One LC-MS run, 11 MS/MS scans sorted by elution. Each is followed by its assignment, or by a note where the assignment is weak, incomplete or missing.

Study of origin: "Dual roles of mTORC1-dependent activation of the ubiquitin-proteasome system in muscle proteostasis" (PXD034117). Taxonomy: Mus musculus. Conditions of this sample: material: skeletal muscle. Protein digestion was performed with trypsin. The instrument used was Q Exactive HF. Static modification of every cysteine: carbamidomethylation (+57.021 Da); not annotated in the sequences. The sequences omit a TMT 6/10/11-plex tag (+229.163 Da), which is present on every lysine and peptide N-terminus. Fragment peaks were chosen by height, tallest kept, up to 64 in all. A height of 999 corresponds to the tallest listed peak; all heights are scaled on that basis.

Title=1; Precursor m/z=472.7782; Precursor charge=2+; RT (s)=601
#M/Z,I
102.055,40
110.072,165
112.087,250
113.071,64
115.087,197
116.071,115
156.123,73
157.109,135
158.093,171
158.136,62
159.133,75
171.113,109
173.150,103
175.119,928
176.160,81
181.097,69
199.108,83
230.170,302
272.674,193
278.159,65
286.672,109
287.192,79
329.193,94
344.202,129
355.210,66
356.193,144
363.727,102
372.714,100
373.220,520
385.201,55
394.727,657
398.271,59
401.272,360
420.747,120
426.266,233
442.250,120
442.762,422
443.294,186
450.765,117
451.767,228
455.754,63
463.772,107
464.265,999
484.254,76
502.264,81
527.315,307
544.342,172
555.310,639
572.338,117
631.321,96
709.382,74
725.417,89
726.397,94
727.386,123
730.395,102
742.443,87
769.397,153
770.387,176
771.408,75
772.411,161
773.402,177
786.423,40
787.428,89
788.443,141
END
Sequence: not identified

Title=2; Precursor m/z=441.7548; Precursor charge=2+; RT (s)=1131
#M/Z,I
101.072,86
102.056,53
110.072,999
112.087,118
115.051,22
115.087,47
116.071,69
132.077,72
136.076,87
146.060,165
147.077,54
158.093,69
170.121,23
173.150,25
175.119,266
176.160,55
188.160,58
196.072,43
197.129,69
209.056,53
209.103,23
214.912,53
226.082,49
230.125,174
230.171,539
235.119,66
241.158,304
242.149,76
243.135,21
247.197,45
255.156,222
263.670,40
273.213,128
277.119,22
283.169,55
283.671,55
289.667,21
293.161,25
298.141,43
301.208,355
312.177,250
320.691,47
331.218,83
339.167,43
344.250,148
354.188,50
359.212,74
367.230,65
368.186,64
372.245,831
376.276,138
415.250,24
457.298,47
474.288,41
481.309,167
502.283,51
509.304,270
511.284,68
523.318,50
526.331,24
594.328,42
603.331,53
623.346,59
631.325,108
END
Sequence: no confident match

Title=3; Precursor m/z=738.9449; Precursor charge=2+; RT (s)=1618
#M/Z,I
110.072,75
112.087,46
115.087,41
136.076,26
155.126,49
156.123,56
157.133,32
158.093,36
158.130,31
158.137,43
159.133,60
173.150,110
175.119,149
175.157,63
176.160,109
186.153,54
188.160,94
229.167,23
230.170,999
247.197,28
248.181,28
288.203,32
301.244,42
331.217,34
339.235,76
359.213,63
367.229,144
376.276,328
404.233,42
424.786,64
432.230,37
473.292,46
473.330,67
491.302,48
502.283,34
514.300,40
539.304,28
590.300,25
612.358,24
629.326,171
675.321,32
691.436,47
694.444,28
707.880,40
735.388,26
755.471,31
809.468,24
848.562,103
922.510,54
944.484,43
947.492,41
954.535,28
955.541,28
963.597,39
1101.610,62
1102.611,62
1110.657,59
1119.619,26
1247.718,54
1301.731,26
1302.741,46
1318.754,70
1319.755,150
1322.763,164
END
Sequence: unassigned

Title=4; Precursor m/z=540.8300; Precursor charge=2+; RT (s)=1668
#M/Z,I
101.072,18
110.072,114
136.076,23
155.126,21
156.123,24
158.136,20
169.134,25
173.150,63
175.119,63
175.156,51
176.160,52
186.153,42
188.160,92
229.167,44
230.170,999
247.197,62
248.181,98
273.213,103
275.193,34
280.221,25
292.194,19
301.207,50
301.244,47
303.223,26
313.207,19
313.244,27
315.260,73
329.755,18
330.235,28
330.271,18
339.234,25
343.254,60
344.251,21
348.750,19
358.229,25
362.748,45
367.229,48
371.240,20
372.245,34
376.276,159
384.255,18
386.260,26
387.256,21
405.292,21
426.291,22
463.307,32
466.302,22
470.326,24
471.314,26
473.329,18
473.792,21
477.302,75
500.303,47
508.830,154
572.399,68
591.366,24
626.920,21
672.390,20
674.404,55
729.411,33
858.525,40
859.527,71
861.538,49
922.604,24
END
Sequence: unassigned

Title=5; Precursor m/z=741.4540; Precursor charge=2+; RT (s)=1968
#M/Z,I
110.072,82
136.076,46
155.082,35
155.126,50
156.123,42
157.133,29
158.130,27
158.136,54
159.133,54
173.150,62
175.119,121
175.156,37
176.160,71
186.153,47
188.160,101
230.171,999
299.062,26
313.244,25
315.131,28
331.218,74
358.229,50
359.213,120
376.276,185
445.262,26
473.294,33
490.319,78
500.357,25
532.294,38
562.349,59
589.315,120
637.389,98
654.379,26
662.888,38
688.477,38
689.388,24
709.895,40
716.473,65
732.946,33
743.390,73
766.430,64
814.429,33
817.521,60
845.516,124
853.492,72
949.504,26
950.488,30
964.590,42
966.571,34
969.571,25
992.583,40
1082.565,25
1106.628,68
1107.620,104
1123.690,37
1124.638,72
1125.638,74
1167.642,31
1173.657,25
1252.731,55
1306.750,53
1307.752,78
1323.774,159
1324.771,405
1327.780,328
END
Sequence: no peptide assigned

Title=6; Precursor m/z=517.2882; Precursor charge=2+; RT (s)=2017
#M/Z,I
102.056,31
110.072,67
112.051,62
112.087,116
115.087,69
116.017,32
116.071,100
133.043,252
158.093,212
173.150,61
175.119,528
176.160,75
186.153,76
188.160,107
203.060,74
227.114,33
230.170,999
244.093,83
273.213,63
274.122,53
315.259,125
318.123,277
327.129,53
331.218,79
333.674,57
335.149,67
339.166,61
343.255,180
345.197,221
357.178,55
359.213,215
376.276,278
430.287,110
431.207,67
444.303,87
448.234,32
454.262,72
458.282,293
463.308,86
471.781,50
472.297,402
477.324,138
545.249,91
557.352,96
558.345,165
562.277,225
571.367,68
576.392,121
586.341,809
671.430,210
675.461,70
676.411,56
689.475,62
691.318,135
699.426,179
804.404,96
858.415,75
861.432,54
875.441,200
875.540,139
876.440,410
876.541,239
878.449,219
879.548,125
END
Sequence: IGDALCR, unlikely, 30%
Labelled peaks: immonium R-NH3 112.087, immonium C(cam) 133.043, y1-NH3 158.093, y1 175.119, cleaved tag 230.170, int GDA 244.093, a1 315.259, y2-NH3 318.123, y2 335.149, b1 343.255, int GDAL 357.178, y3-NH3 431.207, y3 448.234, a4 558.345, b4 586.341, a5 671.430, y6 691.318, b5 699.426

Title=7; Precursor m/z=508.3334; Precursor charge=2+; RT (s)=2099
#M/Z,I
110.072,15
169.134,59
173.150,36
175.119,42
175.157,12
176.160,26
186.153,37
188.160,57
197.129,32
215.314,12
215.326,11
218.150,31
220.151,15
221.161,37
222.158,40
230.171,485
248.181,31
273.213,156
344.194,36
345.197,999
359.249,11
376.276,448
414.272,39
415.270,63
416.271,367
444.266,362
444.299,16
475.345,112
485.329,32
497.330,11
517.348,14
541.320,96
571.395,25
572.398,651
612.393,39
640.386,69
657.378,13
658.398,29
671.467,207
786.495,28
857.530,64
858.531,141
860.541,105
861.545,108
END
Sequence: unknown

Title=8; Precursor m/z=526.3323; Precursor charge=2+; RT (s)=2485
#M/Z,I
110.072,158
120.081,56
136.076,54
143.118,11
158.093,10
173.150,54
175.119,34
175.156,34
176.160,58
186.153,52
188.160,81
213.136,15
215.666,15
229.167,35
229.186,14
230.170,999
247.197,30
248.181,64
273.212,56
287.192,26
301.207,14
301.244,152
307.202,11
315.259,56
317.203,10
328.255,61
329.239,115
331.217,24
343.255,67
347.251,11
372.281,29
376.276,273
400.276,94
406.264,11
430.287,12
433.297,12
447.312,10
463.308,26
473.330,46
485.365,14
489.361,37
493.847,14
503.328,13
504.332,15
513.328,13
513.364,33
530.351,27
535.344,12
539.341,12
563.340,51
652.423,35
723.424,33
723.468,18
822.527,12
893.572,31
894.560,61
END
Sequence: unidentified

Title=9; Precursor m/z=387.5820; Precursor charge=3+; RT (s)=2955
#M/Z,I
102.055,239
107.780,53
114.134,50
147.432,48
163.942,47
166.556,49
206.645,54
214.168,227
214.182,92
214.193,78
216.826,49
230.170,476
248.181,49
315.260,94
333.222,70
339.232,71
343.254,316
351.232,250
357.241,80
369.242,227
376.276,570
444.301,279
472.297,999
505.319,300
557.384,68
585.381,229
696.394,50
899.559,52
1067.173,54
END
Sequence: no peptide assigned

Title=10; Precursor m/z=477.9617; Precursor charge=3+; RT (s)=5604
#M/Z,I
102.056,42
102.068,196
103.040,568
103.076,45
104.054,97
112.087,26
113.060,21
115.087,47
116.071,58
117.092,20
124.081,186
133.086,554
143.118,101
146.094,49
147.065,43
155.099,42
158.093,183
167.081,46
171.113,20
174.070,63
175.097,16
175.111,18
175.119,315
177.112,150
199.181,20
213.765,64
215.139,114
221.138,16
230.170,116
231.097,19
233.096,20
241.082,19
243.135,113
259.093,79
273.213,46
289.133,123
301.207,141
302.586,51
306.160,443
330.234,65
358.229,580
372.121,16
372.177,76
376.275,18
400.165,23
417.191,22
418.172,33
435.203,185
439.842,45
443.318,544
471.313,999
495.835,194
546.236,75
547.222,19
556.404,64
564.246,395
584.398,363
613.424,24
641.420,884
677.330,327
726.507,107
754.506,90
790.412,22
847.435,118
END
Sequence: no peptide assigned
Part of the spectrum fits: AGLLGLLEEMR (3+, m/z 477.61): y1 175.119, y2 306.160, b2 358.229, y3 435.203, b3 471.313, y4 564.246, b4 584.398, b5 641.420, y5 677.330, b6 754.506, y6 790.412, y7 847.435

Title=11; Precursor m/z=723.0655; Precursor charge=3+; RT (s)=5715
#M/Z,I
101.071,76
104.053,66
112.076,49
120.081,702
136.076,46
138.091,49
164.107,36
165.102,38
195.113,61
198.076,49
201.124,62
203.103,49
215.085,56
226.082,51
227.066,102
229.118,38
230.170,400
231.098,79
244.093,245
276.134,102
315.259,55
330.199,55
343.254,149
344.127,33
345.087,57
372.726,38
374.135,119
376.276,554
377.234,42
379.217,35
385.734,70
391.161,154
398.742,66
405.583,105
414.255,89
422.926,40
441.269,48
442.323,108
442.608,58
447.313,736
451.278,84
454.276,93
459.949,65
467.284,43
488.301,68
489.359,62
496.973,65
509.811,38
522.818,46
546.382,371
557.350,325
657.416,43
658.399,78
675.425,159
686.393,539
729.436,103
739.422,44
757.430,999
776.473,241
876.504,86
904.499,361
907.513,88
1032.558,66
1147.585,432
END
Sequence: not identified